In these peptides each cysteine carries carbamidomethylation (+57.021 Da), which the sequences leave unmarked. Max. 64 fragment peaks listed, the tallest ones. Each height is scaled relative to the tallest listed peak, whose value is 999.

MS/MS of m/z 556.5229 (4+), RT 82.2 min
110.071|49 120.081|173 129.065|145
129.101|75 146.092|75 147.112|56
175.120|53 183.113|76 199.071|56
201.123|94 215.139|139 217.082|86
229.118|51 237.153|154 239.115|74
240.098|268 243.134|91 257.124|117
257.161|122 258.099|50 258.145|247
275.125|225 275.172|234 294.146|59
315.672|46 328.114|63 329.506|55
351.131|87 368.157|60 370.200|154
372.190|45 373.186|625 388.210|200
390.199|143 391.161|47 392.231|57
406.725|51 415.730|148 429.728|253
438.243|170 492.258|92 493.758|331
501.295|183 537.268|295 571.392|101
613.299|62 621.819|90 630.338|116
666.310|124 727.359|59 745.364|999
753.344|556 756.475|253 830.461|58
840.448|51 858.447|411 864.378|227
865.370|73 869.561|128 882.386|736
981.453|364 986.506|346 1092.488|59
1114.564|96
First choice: HHLIEDLQQQVESEFDQK
Certainty: 99%
Modified residues: none
Molecular formula: C96H147N27O34
Monoisotopic mass: 2222.0604 Da
Precursor mass error: +1.0 ppm
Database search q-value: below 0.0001
Protein: Alveolin domain containing intermediate filament IMC3 (ALV3, A0A125YIN2)
Taxon: Toxoplasma gondii
Order taken from the database: none
Peak identities:
| m/z | ion |
|---|---|
| 147.11 | y1 |
| 275.17 | y2 |
| 390.20 | y3 |
| 537.27 | y4 |
| 666.31 | y5 |
| 753.34 | y6 |
| 882.39 | y7 |
| 981.45 | y8 |
| 275.13 | b2 |
| 388.21 | b3 |
| 501.30 | b4 |
| 630.34 | b5 |
| 315.67 | b5²⁺ |
| 745.36 | b6 |
| 373.19 | b6²⁺ |
| 858.45 | b7 |
| 429.73 | b7²⁺ |
| 986.51 | b8 |
| 493.76 | b8²⁺ |
| 329.51 | b8³⁺ |
| 1114.56 | b9 |
| 372.19 | b9³⁺ |
| 621.82 | b10²⁺ |
| 129.10 | y1-H2O |
| 257.16 | y2-H2O |
| 258.15 | y2-NH3 |
| 864.38 | y7-H2O |
| 1092.49 | y9-NH3 |
| 370.20 | b3-H2O |
| 727.36 | b6-H2O |
| 613.30 | b10-NH3²⁺ |
| 199.07 | internal ES-H2O |
| 201.12 | internal DL-CO |
| 215.14 | internal IE-CO |
| 217.08 | internal ES |
| 229.12 | internal DL |
| 243.13 | internal IE |
| 257.12 | internal QQ |
| 391.16 | internal FDQ |
| 110.07 | immonium H |
| 120.08 | immonium F |

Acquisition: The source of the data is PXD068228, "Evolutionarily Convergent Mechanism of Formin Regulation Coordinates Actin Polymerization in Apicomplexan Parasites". The sample originates from Toxoplasma gondii ME49. Sample conditions: strain: ME49; extract: in-gel tryptic digest. Digestion protease: trypsin. Data were collected on Orbitrap Eclipse.